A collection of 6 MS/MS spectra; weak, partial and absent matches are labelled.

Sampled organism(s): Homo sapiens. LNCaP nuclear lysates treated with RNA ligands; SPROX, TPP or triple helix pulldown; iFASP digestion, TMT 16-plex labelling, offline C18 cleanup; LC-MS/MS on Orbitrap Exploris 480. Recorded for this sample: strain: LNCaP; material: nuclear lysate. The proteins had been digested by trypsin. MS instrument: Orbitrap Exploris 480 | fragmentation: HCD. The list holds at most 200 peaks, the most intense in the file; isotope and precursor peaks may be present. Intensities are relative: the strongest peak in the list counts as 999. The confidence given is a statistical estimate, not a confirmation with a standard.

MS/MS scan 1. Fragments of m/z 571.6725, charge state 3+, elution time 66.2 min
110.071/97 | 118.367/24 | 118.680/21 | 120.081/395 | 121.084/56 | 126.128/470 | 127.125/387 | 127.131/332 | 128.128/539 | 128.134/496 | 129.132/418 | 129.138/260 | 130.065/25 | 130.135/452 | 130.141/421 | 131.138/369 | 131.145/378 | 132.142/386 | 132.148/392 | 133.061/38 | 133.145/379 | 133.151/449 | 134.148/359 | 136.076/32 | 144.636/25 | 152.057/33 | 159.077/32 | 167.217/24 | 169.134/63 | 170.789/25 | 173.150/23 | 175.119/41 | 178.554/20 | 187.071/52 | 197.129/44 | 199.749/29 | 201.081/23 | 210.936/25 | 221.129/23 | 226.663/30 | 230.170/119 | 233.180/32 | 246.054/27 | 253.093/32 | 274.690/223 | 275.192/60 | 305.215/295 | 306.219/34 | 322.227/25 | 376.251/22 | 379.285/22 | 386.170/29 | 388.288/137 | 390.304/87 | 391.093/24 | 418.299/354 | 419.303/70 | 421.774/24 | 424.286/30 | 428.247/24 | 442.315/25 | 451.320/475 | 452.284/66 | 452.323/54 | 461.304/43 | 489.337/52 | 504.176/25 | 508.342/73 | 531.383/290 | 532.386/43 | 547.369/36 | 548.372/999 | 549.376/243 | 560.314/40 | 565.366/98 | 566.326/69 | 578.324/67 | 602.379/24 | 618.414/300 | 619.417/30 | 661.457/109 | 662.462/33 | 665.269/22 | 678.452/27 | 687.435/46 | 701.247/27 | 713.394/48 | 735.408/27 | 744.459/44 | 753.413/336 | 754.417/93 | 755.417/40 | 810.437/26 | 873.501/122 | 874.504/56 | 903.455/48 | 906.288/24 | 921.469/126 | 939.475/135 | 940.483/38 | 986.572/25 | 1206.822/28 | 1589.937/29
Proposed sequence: [TMTpro]-ILSC[Dioxidation]GELIPK[TMTpro]
Chance of being right: 90%
Could also be: none close
Precursor error: -4.8 ppm
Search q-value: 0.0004
Residues the ladder does not order: none
Fragment ions: tag reporter (126.13), tag reporter (127.13), tag reporter (127.13), tag reporter (128.13), tag reporter (128.13), tag reporter (129.13), tag reporter (129.14), tag reporter (130.14), tag reporter (130.14), tag reporter (131.14), tag reporter (131.15), tag reporter (132.14), tag reporter (132.15), tag reporter (133.15), tag reporter (133.15), tag reporter (134.15), GE-28 internal (159.08), GE internal (187.07), y2(2+) (274.69), y2(2+) M+1 (275.19), tag ion (305.22), tag ion M+1 (306.22), a1 (390.30), b1 (418.30), b1 M+1 (419.30), y1 (451.32), y1 M+1 (452.32), b2 (531.38), b2 M+1 (532.39), y2 (548.37), y2 M+1 (549.38), b3 (618.41), b3 M+1 (619.42), y3 (661.46), y3 M+1 (662.46), b4-18 (735.41), b4 (753.41), b4 M+1 (754.42), b4 M+2 (755.42), b5 (810.44), b6-18 (921.47), b6 (939.48), b6 M+1 (940.48)

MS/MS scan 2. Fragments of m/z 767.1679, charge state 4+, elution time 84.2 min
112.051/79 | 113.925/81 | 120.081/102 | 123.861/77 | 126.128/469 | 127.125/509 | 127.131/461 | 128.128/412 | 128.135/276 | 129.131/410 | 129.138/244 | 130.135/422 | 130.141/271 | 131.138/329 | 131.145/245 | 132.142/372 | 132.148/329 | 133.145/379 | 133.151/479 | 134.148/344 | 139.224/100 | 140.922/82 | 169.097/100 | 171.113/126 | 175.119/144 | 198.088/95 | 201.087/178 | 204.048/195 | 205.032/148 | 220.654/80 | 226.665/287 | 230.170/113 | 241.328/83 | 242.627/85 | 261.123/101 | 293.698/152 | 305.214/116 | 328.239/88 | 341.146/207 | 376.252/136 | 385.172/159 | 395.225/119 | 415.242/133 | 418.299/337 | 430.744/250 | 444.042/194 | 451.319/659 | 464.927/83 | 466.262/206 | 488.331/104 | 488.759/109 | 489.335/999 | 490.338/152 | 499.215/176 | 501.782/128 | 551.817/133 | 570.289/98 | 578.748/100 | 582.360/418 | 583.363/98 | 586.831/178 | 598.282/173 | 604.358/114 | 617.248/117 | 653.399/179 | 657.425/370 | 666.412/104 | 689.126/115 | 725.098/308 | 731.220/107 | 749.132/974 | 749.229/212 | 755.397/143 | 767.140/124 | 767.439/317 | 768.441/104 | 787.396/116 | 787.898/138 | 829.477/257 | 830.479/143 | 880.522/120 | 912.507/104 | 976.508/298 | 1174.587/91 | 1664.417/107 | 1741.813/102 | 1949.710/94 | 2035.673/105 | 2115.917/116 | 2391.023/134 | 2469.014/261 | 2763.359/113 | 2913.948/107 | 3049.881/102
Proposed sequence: [TMTpro]-LAPAN[Deamidated]GM[Oxidation]PTGENVISVAELINAMK[TMTpro]
Chance of being right: 85%
Could also be: none close
Precursor error: -0.3 ppm
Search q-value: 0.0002
Residues the ladder does not order: P3-A4, N5-G6, P8-L19, I20-N21
Fragment ions: tag reporter (126.13), tag reporter (127.13), tag reporter (127.13), tag reporter (128.13), tag reporter (128.14), tag reporter (129.13), tag reporter (129.14), tag reporter (130.14), tag reporter (130.14), tag reporter (131.14), tag reporter (131.15), tag reporter (132.14), tag reporter (132.15), tag reporter (133.15), tag reporter (133.15), tag reporter (134.15), tag ion (305.21), PAN[Deamidated]G internal (341.15), PTGE internal (385.17), b1 (418.30), y1 (451.32), b2 (489.34), b2 M+1 (490.34), PTGEN internal (499.22), y2 (582.36), y2 M+1 (583.36), PTGENV internal (598.28), y3 (653.40), b4 (657.43), b6 (829.48), b6 M+1 (830.48), y5 (880.52), b7-64 (912.51), b7 (976.51)

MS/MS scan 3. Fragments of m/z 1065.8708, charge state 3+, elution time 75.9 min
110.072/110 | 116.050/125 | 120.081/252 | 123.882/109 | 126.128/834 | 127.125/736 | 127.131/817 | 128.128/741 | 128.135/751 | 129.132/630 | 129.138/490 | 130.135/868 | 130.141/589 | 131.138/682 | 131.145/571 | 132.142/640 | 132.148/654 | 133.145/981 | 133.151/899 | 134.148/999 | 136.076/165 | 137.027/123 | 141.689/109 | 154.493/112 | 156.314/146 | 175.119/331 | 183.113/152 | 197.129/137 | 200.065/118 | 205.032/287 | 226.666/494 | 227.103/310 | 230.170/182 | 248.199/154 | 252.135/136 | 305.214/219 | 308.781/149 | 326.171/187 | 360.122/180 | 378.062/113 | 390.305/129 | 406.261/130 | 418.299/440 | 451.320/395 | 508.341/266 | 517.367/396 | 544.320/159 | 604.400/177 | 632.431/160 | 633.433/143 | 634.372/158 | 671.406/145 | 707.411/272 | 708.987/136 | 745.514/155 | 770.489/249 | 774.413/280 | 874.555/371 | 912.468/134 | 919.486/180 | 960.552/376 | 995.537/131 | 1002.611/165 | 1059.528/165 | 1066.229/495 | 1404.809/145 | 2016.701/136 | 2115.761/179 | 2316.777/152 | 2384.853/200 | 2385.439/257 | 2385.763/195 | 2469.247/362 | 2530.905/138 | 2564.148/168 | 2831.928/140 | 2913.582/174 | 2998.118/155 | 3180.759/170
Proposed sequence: [TMTpro]-LLTLEQPQGDSMM[Oxidation]TCEQAQLLANLAR via the M+1 peak
Chance of being right: 30%
Could also be: [TMTpro]-LLTLEQPQGDSM[Oxidation]MTCEQAQLLANLAR via the M+1 peak [25%]; [TMTpro]-LLTLEQPQGDSM[Oxidation]MTCEQAQ[Deamidated]LLANLAR [20%]; [TMTpro]-LLTLEQPQ[Deamidated]GDSM[Oxidation]MTCEQAQLLANLAR [10%]
Fragment ions, assuming the first: tag reporter (126.13), tag reporter (127.13), tag reporter (127.13), tag reporter (128.13), tag reporter (128.14), tag reporter (129.13), tag reporter (129.14), tag reporter (130.14), tag reporter (130.14), tag reporter (131.14), tag reporter (131.15), tag reporter (132.14), tag reporter (132.15), tag reporter (133.15), tag reporter (133.15), tag reporter (134.15), y1 (175.12), tag ion (305.21), a1 (390.31), b1 (418.30), y5 (544.32), b3 (632.43), b3 M+1 (633.43), b4 (745.51), y7 (770.49), b5 (874.56), b6 (1002.61)

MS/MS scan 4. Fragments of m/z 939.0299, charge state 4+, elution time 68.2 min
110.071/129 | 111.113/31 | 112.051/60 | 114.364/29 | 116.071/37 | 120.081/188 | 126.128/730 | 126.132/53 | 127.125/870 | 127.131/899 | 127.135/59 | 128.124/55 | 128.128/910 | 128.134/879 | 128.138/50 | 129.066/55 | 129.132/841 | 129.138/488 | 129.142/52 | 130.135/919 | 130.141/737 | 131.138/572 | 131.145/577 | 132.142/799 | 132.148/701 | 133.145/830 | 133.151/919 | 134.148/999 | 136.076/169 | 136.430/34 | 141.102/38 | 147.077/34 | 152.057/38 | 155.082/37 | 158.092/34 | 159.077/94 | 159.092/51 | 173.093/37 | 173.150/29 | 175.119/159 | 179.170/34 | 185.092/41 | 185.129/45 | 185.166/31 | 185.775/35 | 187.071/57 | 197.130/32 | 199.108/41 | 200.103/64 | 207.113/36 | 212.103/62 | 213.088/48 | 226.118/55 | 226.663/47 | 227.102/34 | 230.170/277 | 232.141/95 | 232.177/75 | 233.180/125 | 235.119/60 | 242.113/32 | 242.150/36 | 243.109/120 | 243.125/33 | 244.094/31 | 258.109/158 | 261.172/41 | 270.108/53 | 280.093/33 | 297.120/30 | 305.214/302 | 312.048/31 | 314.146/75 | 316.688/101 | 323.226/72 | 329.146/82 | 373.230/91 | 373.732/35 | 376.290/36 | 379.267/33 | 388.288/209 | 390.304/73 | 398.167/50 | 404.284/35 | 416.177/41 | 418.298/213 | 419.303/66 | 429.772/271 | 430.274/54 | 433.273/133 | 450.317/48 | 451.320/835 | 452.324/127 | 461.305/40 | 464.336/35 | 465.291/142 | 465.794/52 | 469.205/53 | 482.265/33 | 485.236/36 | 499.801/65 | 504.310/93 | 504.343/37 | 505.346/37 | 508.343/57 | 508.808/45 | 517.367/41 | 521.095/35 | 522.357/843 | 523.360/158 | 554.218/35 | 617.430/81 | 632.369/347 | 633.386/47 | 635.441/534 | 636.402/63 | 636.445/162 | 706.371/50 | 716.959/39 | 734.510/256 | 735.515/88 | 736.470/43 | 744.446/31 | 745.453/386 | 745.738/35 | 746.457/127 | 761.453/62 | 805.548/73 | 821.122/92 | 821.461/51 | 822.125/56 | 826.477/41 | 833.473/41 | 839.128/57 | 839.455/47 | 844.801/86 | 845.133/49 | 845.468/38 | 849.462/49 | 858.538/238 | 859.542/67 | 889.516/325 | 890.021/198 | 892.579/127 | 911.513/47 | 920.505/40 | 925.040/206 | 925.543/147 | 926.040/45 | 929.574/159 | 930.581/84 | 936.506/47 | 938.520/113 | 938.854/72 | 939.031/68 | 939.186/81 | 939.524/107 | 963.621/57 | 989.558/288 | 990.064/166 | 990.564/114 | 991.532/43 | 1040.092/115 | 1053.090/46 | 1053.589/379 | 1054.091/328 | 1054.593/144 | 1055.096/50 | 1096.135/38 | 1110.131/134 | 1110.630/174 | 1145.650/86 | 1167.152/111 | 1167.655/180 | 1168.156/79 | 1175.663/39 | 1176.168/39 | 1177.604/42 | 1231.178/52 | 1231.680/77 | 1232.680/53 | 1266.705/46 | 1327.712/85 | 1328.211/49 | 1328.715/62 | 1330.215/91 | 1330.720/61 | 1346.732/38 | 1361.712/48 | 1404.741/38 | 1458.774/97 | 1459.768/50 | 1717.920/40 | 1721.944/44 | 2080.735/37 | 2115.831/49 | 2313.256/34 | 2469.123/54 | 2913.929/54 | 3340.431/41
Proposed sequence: [TMTpro]-QAQILASEAEK[TMTpro]AEQINQAAGEASAVLAK[TMTpro] via the M+1 peak
Chance of being right: 99%
Could also be: none close
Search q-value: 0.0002
Residues the ladder does not order: S7-E8, A9-K11, A19-E21
Fragment ions: tag reporter (126.13), tag reporter (126.13), tag reporter (127.13), tag reporter (127.13), tag reporter (127.14), tag reporter (128.12), tag reporter (128.13), tag reporter (128.13), tag reporter (128.14), AG internal (129.07), tag reporter (129.13), tag reporter (129.14), tag reporter (129.14), tag reporter (130.14), tag reporter (130.14), tag reporter (131.14), tag reporter (131.15), tag reporter (132.14), tag reporter (132.15), tag reporter (133.15), tag reporter (133.15), tag reporter (134.15), AS internal (159.08), LA internal (185.13), GE internal (187.07), AQ internal (200.10), QI internal (242.15), NQ internal (243.11), EQ internal (258.11), tag ion (305.21), NQA internal (314.15), AEQ internal (329.15), b1 (433.27), y1 (451.32), y1 M+1 (452.32), EQIN internal (485.24), b2 (504.31), y2-18 (504.34), y2-18 M+1 (505.35), y2 (522.36), y2 M+1 (523.36), y3-18 (617.43), b3 (632.37), AEK[TMTpro] internal (633.39), y3 (635.44), y3 M+1 (636.45), y4 (734.51), y4 M+1 (735.52), b4 (745.45), b4 M+1 (746.46), K[TMTpro]AEQ internal (761.45), y5 (805.55), b5 (858.54), b5 M+1 (859.54), b11(2+) (889.52), b11(2+) M+1 (890.02), y6 (892.58), b12(2+) (925.04), b12(2+) M+1 (925.54), b12(2+) M+2 (926.04), b6 (929.57), b6 M+1 (930.58), y7 (963.62), b13(2+) (989.56), b13(2+) M+1 (990.06), b13(2+) M+2 (990.56), b14(2+) (1053.59), b14(2+) M+1 (1054.09), b14(2+) M+2 (1054.59), b14(2+) M+3 (1055.10), b15(2+) (1110.13), b15(2+) M+1 (1110.63), b8 (1145.65), b16(2+) (1167.15), b16(2+) M+1 (1167.66), b16(2+) M+2 (1168.16), b17(2+) (1231.18), b17(2+) M+1 (1231.68), b18(2+) (1266.71), b10-18 (1327.71), b10-18 M+1 (1328.72)

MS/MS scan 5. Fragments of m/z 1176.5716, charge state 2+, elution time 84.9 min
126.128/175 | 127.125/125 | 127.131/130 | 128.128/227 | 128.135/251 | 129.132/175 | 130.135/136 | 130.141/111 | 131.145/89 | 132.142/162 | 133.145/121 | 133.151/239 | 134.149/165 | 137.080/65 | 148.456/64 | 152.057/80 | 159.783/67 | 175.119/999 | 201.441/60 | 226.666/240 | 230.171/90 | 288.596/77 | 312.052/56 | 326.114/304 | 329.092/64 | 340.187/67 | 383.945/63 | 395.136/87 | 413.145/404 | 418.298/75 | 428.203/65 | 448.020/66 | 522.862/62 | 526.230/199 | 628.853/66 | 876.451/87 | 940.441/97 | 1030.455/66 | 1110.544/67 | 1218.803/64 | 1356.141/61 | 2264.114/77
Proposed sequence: [TMTpro]-M[Oxidation]LMEDFSLSPEIILSC[Trioxidation]R
Chance of being right: 20%
Could also be: [TMTpro]-MLM[Oxidation]EDFSLSPEIILSC[Trioxidation]R [20%]
The peaks do not settle the modification site.
Fragment ions, assuming the first: tag reporter (126.13), tag reporter (127.13), tag reporter (127.13), tag reporter (128.13), tag reporter (128.14), tag reporter (129.13), tag reporter (130.14), tag reporter (130.14), tag reporter (131.15), tag reporter (132.14), tag reporter (133.15), tag reporter (133.15), tag reporter (134.15), y1 (175.12), y2 (326.11), PEI internal (340.19), y3-18 (395.14), y3 (413.15), y4 (526.23), b5-64 (876.45), b5 (940.44), b7-64 (1110.54)

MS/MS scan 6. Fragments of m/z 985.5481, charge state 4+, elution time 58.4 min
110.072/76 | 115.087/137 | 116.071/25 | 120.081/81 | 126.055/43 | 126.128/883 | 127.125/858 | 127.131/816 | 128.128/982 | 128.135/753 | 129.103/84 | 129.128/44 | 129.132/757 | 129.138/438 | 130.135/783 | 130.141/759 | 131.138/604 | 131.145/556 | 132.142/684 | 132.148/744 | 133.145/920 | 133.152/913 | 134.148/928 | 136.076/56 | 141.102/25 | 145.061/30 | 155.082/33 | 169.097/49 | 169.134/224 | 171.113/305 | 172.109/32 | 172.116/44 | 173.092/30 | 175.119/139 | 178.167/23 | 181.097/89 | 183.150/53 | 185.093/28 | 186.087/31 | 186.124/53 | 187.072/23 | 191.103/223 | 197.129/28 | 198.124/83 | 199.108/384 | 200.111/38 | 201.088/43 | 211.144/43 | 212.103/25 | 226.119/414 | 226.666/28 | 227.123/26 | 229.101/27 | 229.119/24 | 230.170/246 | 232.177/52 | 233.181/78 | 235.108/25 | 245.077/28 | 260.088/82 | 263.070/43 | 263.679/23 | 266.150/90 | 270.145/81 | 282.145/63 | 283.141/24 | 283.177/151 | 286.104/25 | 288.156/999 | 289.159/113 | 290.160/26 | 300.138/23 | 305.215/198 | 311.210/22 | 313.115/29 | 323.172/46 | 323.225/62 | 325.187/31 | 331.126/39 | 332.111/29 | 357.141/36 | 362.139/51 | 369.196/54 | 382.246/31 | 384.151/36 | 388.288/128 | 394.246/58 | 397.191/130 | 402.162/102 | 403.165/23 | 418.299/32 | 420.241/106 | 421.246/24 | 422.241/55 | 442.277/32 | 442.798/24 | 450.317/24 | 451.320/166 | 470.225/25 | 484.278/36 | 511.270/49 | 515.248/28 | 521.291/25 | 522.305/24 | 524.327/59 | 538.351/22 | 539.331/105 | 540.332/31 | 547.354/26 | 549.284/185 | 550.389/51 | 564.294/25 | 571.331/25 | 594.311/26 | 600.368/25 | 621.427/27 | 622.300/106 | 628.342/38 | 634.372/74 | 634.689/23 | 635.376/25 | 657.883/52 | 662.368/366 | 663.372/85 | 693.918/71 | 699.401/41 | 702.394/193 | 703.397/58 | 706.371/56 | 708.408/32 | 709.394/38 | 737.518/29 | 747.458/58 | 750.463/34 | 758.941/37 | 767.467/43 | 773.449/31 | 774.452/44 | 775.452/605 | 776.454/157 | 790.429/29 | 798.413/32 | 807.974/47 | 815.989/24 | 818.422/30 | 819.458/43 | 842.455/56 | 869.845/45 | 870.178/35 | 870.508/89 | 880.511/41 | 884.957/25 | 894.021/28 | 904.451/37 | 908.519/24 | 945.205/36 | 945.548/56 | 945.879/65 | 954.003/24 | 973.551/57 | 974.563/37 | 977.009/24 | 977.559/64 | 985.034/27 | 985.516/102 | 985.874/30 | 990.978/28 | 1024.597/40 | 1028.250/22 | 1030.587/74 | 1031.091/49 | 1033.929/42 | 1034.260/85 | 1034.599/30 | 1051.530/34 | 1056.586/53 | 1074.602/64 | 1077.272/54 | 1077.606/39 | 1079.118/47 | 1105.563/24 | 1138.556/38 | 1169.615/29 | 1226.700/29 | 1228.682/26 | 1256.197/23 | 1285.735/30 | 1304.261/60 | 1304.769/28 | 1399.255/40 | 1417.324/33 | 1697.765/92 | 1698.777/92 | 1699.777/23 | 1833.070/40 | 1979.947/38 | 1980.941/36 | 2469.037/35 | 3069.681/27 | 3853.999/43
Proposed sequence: [TMTpro]-DEILPTTPISEQK[TMTpro]GGK[TMTpro]PEPPAMPQPVPTA via the M+1 peak
Chance of being right: 90%
Could also be: none close
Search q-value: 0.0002
Residues the ladder does not order: P5-T6, P8-K16, P17-E18, P20-M22, P23-Q24, P25-V26, T28-A29
Fragment ions: tag reporter (126.13), tag reporter (127.13), tag reporter (127.13), tag reporter (128.13), tag reporter (128.14), tag reporter (129.13), tag reporter (129.13), tag reporter (129.14), tag reporter (130.14), tag reporter (130.14), tag reporter (131.14), tag reporter (131.15), tag reporter (132.14), tag reporter (132.15), tag reporter (133.15), tag reporter (133.15), tag reporter (134.15), y2-18 (173.09), y2 (191.10), PPA internal (266.15), y3-18 (270.15), y3 (288.16), y3 M+1 (289.16), y3 M+2 (290.16), PAM internal (300.14), tag ion (305.22), PQP internal (323.17), QPV internal (325.19), PPAM internal (397.19), b1 (420.24), b1 M+1 (421.25), PQPV internal (422.24), y5 (484.28), a2 (521.29), K[TMTpro]GG internal (547.35), b2 (549.28), PPAMPQ internal (622.30), a3 (634.37), a3 M+1 (635.38), b3 (662.37), b3 M+1 (663.37), y7 (709.39), a4 (747.46), b4 (775.45), b4 M+1 (776.45), b16(3+) (869.85), b16(3+) M+1 (870.18), b16(3+) M+2 (870.51), b18(3+) (945.21), b18(3+) M+1 (945.55), b18(3+) M+2 (945.88), b6 (973.55), b19(3+) (977.56), b7-18 (1056.59), b7 (1074.60), b22(3+) (1077.27), b22(3+) M+1 (1077.61), y11 (1105.56), b16(2+) (1304.26), b16(2+) M+1 (1304.77)